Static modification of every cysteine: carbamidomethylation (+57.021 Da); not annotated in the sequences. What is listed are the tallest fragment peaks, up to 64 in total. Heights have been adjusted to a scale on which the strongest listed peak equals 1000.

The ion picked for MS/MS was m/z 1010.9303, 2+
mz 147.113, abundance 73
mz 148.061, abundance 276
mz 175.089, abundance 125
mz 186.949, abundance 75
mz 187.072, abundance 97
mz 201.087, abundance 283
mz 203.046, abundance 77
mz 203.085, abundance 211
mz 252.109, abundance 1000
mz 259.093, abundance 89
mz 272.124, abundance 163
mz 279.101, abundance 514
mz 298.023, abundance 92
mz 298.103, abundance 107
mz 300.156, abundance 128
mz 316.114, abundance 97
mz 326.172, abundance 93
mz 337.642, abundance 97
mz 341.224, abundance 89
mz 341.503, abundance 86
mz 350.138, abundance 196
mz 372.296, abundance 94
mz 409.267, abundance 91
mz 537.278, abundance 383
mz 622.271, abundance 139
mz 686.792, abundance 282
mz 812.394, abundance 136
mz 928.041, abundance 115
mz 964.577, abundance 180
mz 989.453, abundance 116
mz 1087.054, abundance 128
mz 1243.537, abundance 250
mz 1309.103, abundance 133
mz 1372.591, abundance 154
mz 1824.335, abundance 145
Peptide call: EPVEELSDSAGEEVAEAME
Confidence: 90%
Other candidates: n/a
PTMs: none; Molecular formula: C82H129N19O38S; Calculated monoisotopic mass: 2019.8467 Da; Precursor error: -0.3 ppm; Bonds covered: 6 of 18; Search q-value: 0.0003; Measured neutral mass: 2019.846 Da; Residues whose order the peaks leave open: E1-V3, E4-E12, V14-E16
Matched peaks: 279.101 is y2 | 148.061 is y1 | 1243.537 is b12 | 350.138 is y3 | 272.124 is AEA internal | 1372.591 is b13 | 300.156 is EVA internal | 298.103 is GEE-18 internal | 316.114 is GEE internal | 326.172 is b3

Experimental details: The sample under study is from Mus musculus. Sample details: material: RNA pull-down eluate from differentiated neuronal cell lysate; extract: desthiobiotinylated RNA affinity purification. enzyme=trypsin. The mass spectrometer was Q Exactive HF. Fragment peaks have been charge-reduced to 1+ wherever their charge could be determined.